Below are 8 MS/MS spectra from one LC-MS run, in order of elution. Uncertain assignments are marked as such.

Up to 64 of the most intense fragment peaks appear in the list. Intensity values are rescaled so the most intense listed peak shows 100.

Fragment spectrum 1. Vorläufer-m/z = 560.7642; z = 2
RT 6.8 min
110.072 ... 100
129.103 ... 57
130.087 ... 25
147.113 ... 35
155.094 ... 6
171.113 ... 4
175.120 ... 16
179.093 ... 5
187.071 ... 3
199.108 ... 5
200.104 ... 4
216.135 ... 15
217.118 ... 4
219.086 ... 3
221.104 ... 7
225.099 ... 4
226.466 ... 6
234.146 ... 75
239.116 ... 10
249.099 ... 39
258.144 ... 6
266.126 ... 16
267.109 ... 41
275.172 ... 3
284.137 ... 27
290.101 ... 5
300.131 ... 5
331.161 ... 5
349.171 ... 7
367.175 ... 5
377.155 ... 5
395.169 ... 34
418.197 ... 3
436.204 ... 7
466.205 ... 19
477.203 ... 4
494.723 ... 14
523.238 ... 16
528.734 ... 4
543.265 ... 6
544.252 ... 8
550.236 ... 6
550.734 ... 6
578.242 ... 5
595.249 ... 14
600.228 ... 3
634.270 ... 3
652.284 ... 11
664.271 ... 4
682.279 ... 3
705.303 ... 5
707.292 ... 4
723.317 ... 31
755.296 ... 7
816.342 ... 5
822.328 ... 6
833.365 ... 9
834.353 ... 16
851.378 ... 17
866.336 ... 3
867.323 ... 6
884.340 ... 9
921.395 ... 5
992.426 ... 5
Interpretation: KAVDEGGSSDR
Assignment confidence: probable
Mods: none
Theoretical neutral mass: 1119.5156 Da
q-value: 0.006
Peak annotations: 175.120 [y1], 822.328 [y8], 578.242 [y6], 992.426 [y10], 921.395 [y9], 707.292 [y7]

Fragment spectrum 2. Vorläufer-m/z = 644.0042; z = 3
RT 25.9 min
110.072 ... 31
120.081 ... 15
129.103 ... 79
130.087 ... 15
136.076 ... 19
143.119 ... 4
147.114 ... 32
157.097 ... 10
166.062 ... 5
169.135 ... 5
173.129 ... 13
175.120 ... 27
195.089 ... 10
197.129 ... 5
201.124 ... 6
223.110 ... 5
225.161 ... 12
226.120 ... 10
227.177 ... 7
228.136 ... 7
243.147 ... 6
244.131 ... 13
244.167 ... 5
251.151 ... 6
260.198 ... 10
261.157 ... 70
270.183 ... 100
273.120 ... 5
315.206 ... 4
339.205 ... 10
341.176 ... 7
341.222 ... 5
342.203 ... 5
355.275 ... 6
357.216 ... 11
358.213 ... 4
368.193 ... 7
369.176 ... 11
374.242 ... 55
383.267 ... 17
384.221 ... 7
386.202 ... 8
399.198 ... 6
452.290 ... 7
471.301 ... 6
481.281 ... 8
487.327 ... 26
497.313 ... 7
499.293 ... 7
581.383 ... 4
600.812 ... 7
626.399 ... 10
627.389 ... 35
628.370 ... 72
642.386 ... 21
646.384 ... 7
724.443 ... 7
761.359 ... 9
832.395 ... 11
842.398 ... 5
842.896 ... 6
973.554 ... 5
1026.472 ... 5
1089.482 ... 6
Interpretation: KVM[Oxidation]LLFGVGHASENQQR
Assignment confidence: probable
Mods: oxidation on M3
Theoretical neutral mass: 1928.9891 Da
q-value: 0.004
Peak annotations: 110.072 [imm(H)], 175.120 [y1], 120.081 [imm(F)], 832.395 [y7], 761.359 [y6], 481.281 [b9²⁺], 1026.472 [y9]

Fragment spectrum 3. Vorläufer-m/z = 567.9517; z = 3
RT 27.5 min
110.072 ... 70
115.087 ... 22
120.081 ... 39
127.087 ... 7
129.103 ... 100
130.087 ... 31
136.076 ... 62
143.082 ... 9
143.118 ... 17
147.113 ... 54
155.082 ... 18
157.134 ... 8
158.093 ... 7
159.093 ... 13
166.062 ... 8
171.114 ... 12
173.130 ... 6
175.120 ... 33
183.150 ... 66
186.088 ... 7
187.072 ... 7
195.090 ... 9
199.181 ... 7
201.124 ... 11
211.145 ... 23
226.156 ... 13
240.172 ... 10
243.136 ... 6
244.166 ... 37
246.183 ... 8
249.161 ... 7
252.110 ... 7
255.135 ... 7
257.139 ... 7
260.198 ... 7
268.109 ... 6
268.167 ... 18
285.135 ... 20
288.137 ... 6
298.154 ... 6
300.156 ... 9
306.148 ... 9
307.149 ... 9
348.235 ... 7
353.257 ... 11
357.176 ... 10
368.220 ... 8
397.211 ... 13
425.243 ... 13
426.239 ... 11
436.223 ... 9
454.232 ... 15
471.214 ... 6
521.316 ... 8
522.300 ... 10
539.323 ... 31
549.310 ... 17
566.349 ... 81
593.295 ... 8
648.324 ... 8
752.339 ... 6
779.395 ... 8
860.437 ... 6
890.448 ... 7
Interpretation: AALGVHAAAYEDASEVK
Assignment confidence: probable
Mods: none
Theoretical neutral mass: 1700.8370 Da
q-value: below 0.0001
Peak annotations: 129.103 [y1-H2O], 110.072 [imm(H)], 136.076 [imm(Y)], 147.113 [y1], 130.087 [y1-NH3], 115.087 [a2], 143.082 [b2], 306.148 [internal-AAY], 246.183 [y2], 648.324 [y6]

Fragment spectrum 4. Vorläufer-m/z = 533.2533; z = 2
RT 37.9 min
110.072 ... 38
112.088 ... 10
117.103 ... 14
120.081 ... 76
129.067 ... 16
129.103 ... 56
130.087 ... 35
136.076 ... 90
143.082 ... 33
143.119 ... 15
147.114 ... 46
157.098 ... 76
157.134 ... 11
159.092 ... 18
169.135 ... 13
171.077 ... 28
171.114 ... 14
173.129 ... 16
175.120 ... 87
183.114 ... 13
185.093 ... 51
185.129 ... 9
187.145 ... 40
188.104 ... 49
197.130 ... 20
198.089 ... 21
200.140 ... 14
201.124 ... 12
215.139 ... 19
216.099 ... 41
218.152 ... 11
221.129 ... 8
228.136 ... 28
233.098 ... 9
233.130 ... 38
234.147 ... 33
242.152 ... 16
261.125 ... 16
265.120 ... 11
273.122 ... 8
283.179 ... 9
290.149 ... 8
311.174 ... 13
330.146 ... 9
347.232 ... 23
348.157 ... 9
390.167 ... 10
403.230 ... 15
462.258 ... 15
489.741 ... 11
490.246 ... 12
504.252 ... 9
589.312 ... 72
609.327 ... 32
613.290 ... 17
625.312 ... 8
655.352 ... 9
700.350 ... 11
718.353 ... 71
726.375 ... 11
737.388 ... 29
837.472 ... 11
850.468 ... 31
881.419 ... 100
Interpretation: SPYEWIDR
Assignment confidence: confident
Mods: none
Theoretical neutral mass: 1064.4927 Da
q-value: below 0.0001
Peak annotations: 881.419 [y6], 136.076 [imm(Y)], 175.120 [y1], 157.098 [a2], 589.312 [y4], 718.353 [y5], 185.093 [b2], 159.092 [imm(W)], 403.230 [y3], 490.246 [y7²⁺ 13C], 700.350 [y5-H2O], 489.741 [y7²⁺], 112.088 [imm(R-NH3)], 390.167 [internal-PYE], 330.146 [b3-H2O], 348.157 [b3], 273.122 [y2-NH3], 290.149 [y2]

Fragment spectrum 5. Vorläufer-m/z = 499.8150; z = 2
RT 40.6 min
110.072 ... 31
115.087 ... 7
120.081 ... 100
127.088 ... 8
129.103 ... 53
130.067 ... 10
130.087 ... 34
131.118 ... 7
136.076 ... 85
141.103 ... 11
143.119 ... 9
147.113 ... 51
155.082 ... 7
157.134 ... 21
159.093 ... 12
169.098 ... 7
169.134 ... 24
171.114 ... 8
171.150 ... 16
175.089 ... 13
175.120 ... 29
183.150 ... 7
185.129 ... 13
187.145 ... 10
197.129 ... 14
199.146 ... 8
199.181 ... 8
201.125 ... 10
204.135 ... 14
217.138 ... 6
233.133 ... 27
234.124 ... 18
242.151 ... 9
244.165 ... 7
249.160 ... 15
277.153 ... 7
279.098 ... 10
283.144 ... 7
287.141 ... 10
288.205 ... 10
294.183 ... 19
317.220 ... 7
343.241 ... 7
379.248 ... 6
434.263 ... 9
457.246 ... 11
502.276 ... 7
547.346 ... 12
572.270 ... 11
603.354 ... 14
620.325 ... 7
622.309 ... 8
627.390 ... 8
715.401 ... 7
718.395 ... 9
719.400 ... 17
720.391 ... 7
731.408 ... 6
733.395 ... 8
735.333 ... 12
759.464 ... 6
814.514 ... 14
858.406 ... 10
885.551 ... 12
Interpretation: IAGPILSSLK
Assignment confidence: confident
Mods: none
Theoretical neutral mass: 997.6172 Da
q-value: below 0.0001
Peak annotations: 129.103 [y1-H2O], 147.113 [y1], 130.087 [y1-NH3], 157.134 [a2], 814.514 [y8], 185.129 [b2], 885.551 [y9], 547.346 [y5], 242.151 [b3], 434.263 [y4], 379.248 [y7²⁺]

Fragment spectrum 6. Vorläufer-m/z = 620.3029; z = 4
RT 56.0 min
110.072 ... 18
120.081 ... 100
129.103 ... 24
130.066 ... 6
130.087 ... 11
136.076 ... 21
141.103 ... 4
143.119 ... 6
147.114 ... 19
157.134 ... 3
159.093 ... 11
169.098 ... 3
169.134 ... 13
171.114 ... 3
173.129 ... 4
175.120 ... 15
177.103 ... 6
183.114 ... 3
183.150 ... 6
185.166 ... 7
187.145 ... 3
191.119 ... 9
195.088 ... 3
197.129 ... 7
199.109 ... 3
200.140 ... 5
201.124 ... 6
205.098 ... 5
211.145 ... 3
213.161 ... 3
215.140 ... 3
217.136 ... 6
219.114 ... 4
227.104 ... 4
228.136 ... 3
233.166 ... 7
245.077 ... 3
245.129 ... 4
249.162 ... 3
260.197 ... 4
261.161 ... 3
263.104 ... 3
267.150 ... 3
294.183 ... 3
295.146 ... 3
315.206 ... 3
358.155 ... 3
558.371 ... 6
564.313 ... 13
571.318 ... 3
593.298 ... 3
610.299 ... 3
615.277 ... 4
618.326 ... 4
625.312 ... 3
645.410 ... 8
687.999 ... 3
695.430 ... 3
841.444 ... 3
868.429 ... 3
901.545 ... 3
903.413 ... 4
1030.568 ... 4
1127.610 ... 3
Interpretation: FGFDEAFNYKEEQDLSAALKR
Assignment confidence: possible
Peak annotations: 120.081 [imm(F)], 136.076 [imm(Y)], 175.120 [y1], 645.410 [y6], 177.103 [a2], 558.371 [y5], 200.140 [y3-NH3²⁺], 205.098 [b2]

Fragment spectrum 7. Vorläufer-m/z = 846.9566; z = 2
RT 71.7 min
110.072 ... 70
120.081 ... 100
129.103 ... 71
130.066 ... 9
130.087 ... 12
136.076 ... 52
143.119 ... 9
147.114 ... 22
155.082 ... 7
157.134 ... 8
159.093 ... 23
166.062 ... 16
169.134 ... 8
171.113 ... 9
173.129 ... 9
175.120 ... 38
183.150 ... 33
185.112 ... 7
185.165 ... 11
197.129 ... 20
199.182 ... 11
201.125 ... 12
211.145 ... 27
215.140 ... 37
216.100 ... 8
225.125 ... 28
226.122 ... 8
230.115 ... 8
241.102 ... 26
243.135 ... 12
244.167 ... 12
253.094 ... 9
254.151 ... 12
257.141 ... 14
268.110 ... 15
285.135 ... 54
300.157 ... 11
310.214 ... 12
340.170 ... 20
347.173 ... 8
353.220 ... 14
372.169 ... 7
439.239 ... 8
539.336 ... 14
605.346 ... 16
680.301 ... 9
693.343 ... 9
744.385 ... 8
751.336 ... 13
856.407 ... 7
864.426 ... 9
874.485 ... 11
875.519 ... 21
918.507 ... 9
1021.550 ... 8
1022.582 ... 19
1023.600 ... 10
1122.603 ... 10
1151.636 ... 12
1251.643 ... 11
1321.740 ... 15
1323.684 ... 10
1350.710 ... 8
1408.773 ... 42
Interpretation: FHSGLEFPLVMFIR
Assignment confidence: probable
Mods: none
Theoretical neutral mass: 1691.8858 Da
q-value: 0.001
Peak annotations: 120.081 [imm(F)], 110.072 [imm(H)], 285.135 [b2], 1408.773 [y12], 175.120 [y1], 875.519 [y7], 1022.582 [y8], 1321.740 [y11], 257.141 [a2], 1151.636 [y9], 310.214 [internal-PLV], 300.157 [internal-GLE], 372.169 [b3]

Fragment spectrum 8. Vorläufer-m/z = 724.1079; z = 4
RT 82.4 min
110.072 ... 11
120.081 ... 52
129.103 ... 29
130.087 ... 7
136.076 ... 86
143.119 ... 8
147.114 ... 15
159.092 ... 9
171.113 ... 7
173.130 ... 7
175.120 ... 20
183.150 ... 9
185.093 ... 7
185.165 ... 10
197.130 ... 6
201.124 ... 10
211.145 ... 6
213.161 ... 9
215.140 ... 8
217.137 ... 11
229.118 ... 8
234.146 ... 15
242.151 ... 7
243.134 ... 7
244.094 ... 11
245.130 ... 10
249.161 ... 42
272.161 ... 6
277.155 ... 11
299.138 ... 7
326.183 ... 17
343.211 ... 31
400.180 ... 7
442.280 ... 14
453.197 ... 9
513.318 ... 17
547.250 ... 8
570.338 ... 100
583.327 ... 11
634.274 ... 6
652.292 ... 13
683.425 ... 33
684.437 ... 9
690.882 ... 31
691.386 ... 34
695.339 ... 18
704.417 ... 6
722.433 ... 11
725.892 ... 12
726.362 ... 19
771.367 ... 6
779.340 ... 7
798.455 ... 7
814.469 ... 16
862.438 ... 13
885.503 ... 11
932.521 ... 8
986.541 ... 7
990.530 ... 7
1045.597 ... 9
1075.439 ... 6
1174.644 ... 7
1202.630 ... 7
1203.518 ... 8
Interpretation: YIPSNTFSYYDQVLDTTAMLGAVPAR
Assignment confidence: probable
Mods: none
Theoretical neutral mass: 2892.4004 Da
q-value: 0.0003
Peak annotations: 570.338 [y6], 136.076 [imm(Y)], 120.081 [imm(F)], 249.161 [a2], 683.425 [y7], 343.211 [y3], 175.120 [y1], 513.318 [y5], 326.183 [y3-NH3], 814.469 [y8], 442.280 [y4], 244.094 [internal-DQ], 277.155 [b2], 885.503 [y9], 185.165 [internal-VL-CO], 201.124 [internal-LD-CO], 213.161 [internal-VL], 183.150 [internal-IP-CO], 229.118 [internal-LD], 143.119 [internal-LG-CO], 1202.630 [y12], 986.541 [y10], 299.138 [internal-PSN], 185.093 [internal-PS], 171.113 [internal-LG], 242.151 [internal-LGA], 211.145 [internal-IP], 197.130 [internal-VP]

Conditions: Enzymatic digestion was performed using trypsin. The experiment used HCD for fragmentation.